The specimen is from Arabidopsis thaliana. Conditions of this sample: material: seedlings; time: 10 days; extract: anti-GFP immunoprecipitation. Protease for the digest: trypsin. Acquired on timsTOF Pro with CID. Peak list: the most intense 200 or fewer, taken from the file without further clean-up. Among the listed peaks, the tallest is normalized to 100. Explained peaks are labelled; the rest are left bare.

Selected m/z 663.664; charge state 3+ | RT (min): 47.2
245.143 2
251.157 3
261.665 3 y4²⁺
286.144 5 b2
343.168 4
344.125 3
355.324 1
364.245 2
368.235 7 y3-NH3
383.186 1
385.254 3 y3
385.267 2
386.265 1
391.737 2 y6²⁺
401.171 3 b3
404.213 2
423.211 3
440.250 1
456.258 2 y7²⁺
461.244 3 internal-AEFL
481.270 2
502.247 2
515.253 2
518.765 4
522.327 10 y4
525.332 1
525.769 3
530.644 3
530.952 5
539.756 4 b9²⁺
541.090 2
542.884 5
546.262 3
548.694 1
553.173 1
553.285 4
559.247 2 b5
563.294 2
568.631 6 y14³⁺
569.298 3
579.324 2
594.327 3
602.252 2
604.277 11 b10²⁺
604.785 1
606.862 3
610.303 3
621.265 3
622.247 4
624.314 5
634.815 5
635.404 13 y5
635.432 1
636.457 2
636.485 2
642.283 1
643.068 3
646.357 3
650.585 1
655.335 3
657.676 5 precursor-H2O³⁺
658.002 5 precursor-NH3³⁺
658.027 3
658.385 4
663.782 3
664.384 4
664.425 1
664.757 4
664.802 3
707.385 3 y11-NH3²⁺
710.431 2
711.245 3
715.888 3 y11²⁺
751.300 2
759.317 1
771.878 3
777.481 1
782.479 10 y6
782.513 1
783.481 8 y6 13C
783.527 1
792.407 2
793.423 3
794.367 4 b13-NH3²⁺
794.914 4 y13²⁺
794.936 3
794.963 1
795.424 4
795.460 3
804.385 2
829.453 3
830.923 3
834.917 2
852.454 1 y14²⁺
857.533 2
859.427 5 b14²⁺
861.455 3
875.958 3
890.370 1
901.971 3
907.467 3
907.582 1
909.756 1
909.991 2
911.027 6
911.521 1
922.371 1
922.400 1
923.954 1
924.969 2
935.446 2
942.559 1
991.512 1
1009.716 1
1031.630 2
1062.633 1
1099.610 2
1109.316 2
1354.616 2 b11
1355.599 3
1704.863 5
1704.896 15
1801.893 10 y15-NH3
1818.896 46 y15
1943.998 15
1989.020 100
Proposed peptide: (+57.02)-IDDGTREYAEFLHLPR (0.70); ID(+57.02)DGTREYAEFLHLPR (0.15); none of these (0.15)
Precursor neutral mass: 1987.970 Da